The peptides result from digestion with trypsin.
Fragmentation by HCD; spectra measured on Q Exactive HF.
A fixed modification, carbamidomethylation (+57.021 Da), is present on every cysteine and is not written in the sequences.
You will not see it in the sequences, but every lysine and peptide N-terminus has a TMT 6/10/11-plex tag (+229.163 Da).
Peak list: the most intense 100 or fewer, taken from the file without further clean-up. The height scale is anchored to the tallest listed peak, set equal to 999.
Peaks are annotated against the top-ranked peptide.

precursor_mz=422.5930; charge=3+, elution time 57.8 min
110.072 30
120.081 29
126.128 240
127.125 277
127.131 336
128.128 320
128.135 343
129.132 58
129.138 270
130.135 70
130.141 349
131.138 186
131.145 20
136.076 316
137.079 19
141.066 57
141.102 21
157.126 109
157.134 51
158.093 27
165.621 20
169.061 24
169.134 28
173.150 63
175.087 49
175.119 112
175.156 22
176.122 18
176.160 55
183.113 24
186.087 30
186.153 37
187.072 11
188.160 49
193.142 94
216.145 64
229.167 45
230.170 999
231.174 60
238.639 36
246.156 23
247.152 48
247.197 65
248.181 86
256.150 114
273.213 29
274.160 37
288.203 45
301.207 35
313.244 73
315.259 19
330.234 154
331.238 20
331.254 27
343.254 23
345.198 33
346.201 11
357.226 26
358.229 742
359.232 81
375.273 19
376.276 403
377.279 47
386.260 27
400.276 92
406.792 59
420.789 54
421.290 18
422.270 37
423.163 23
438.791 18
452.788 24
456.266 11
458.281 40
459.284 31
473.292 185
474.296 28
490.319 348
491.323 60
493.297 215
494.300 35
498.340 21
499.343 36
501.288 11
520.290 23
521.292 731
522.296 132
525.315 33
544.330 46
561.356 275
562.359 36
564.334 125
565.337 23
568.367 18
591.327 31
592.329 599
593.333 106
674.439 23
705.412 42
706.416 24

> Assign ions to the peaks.
376.276: y1 +K
490.319: y2 +N
561.356: y3 +A
674.439: y4 +I
358.229: b1 +Q
521.292: b2 +Y
592.329: b3 +A
705.412: b4 +I
473.292: y2-NH3
544.330: y3-NH3
330.234: a1
493.297: a2
564.334: a3
158.093: internal-AN-CO
186.087: internal-AN
136.076: immonium Y
230.170: tag ion
126.128: reporter ion
127.125: reporter ion
127.131: reporter ion
128.128: reporter ion
128.135: reporter ion
129.132: reporter ion
129.138: reporter ion
130.135: reporter ion
130.141: reporter ion
131.138: reporter ion
131.145: reporter ion
137.079: immonium Y 13C
231.174: tag ion 13C
331.238: a1 13C
359.232: b1 13C
377.279: y1 13C
474.296: y2-NH3 13C
491.323: y2 13C
494.300: a2 13C
522.296: b2 13C
562.359: y3 13C
565.337: a3 13C
593.333: b3 13C
706.416: b4 13C

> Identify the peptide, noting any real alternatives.
1. QYAIANK - confident, 98%

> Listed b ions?
b1, b2, b3 and b4.